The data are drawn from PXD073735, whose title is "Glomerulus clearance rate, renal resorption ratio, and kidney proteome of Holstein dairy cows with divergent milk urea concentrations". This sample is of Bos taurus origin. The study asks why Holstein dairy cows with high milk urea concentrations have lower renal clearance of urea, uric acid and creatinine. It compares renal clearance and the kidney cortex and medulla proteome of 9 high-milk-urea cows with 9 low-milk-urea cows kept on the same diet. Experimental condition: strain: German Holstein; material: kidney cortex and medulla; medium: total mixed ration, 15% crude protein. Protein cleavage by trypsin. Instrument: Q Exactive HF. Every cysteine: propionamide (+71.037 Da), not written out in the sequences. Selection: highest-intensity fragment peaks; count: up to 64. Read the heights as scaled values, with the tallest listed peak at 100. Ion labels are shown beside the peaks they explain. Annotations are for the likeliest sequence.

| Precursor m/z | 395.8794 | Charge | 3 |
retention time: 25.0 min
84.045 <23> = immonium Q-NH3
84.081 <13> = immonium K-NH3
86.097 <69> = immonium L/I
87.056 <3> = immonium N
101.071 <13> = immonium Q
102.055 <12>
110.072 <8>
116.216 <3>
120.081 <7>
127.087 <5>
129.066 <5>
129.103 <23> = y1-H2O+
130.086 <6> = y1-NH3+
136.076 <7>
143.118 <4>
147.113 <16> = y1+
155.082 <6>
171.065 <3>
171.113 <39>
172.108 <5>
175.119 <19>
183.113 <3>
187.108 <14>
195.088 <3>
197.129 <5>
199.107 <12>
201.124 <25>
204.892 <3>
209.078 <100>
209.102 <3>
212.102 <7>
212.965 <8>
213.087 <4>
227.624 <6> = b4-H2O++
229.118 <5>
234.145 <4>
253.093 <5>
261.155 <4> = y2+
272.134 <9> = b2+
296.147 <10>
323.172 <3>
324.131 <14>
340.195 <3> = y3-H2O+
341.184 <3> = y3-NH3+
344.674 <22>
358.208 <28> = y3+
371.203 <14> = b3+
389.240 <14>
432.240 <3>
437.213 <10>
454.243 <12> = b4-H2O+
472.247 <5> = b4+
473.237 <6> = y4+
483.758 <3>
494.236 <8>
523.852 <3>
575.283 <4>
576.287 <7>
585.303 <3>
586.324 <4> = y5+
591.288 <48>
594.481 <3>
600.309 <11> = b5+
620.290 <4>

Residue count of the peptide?
10 residues long.

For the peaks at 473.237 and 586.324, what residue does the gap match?
Taking the difference yields 113.087, in agreement with leucine or isoleucine (L/I), residue mass 113.084.

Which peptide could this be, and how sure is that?
RDVTQLDPNK, probability 99%

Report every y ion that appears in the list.
y1, y2, y3, y4 and y5.